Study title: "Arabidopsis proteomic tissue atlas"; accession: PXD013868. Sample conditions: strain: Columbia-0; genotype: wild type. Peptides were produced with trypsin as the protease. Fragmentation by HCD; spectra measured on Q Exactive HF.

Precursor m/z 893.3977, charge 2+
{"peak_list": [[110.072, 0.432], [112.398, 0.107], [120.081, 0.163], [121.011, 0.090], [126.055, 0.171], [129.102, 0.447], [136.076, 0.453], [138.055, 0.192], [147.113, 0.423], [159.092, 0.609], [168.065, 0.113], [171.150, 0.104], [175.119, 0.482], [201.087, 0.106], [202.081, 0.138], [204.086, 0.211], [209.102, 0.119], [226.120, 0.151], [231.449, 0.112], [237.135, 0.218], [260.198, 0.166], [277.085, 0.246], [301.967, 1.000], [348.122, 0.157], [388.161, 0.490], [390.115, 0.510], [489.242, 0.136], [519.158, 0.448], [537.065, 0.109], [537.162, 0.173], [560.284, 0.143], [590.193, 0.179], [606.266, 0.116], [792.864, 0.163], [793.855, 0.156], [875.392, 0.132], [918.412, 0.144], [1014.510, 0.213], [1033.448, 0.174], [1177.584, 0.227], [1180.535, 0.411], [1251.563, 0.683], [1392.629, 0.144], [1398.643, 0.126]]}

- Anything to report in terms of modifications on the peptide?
  None.

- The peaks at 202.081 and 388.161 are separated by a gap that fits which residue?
  The separation is 186.080, consistent with tryptophan (W) at residue mass 186.079.

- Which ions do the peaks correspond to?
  {"175.119": "y_1 +R", "489.242": "y_4 +ANE", "560.284": "y_5 +A", "918.412": "y_8 +DDK", "1033.448": "y_9 +D", "1180.535": "y_10 +F", "1251.563": "y_11 +A", "1398.643": "y_12 +F", "792.864": "y_13^2 +W", "202.081": "b_2 +SN", "388.161": "b_3 +W", "606.266": "b_5 +FA", "120.081": "imm(F)", "159.092": "imm(W)"}

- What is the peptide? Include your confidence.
  SNWFAFDDDKAANER, probability 99%

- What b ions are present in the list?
  b2, b3 and b5.